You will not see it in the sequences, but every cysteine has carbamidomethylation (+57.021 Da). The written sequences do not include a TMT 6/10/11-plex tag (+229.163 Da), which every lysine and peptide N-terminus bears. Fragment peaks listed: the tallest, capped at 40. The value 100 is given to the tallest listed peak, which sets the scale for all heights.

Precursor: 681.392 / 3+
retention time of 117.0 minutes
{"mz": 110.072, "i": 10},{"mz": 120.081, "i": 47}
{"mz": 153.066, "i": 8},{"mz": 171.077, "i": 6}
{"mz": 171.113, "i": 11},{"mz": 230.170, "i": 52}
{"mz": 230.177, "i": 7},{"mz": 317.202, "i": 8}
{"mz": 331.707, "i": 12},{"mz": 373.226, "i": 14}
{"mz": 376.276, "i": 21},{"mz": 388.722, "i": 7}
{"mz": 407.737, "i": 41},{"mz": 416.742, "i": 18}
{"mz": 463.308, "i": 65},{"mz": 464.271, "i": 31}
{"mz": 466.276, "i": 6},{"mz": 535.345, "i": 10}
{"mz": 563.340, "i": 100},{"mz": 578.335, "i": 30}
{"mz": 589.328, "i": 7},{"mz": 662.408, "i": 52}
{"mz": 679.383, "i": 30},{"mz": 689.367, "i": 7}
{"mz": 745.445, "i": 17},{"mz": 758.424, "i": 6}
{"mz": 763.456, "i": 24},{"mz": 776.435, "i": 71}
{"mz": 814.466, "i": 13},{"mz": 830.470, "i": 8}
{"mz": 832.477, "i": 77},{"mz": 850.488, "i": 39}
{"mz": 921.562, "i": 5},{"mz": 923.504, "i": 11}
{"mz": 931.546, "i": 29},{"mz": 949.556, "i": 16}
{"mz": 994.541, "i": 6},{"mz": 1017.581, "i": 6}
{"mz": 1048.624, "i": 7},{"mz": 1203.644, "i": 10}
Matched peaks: 376.276 y1 | 463.308 y2 | 578.335 y3 | 679.383 y4 | 776.435 y5 | 388.722 y5++ | 923.504 y6 | 994.541 y7 | 317.202 b1 | 464.271 b2 | 563.340 b3 | 662.408 b4 | 763.456 b5 | 850.488 b6 | 949.556 b7 | 1048.624 b8 | 758.424 y5-H2O | 745.445 b5-H2O | 832.477 b6-H2O | 931.546 b7-H2O | 535.345 a3 | 921.562 a7 | 171.113 int(VA) | 120.081 immonium F | 230.170 whole tag
Potential peptides:
1. SFVVTSVVAFPTDSK	0.99
Mods: only the fixed ones | Formula: C89[13C]8H154N18[15N]2O27 | Theoretical neutral mass: 2041.1501 Da | Matched intensity: 82% | Backbone bonds with an ion: 14 of 14 | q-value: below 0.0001 | From protein: Suppressor of tumorigenicity 14 protein (ST14, Q9Y5Y6) | Location: 190-204 | Precursor neutral mass: 2041.154 Da

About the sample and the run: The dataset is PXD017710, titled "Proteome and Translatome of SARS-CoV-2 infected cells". In terms of species, the sample is from Homo sapiens. Sample conditions: run type: fraction series; material: cells; fraction: 7. The protease used was trypsin. Precursors were fragmented using HCD; instrument: Q Exactive HF.